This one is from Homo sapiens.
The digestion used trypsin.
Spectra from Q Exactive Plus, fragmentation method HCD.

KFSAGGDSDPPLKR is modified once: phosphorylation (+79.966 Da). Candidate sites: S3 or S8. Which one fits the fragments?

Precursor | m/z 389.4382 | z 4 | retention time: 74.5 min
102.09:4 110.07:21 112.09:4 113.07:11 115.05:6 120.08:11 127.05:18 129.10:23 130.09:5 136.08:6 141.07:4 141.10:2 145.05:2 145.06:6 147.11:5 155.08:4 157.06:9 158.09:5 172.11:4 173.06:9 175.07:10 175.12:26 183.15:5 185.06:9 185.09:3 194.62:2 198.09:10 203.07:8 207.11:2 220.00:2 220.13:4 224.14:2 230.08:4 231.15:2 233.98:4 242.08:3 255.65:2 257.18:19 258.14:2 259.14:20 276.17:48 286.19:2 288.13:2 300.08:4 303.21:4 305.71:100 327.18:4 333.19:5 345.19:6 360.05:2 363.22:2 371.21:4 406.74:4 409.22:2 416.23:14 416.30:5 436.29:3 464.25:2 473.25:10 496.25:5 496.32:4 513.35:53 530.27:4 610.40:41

Site = S3; peptide = KFS(+79.97)AGGDSDPPLKR. y7++ at 406.74 and y8++ at 464.25 can be explained by S3 but not by S8.

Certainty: almost certain, 99%
Marked peaks: 305.71 [y5++], 513.35 [y4], 276.17 [b2], 610.40 [y5], 175.12 [y1], 259.14 [b2-NH3], 257.18 [y4++], 416.23 [b4-H3PO4], 120.08 [Imm-F], 175.07 [internal DS-CO], 473.25 [b5-H3PO4], 173.06 [internal GD], 185.06 [internal DS-H2O], 203.07 [internal DS], 115.05 [internal GG], 345.19 [b3-H3PO4], 145.06 [internal GD-CO], 416.30 [y3], 158.09 [y1-NH3], 230.08 [internal GGD], 303.21 [y2], 530.27 [b6-H3PO4], 496.32 [y4-NH3], 406.74 [y7++], 112.09 [Imm-R-NH3], 436.29 [internal PPLK], 286.19 [y2-NH3], 363.22 [y6++], 464.25 [y8++]